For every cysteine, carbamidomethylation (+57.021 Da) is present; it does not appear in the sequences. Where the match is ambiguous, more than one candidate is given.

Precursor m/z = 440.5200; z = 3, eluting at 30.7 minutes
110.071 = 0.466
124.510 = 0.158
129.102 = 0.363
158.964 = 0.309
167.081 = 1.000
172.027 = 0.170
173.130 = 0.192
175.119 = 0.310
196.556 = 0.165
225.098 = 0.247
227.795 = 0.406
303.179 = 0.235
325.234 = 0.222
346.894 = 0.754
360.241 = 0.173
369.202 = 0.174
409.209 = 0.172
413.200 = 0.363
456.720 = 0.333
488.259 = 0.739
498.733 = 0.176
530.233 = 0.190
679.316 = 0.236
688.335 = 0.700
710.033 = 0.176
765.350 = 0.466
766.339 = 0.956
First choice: EMM(ox)SHAEGQQR (good, 95%)
PTMs: oxidation on M3 | Calculated mass: 1318.5394 Da | Explained intensity: 34% | Cleavages seen: 7 of 10 | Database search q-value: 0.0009 | Protein's organism: Mus musculus | Precursor neutral mass: 1318.538 Da
Peak annotations:
y1 +R 175.119
y2 +Q 303.179
y4 +GQ 488.259
y6 +AE 688.335
y7 2+ +H 413.200
y8 2+ +S 456.720
y9 2+ +M(ox) 530.233
imm. H 110.071

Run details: This sample is of Mus musculus origin. The proteins underwent trypsin digestion. The peptide ions were fragmented by HCD; the mass spectrometer was Orbitrap Exploris 480.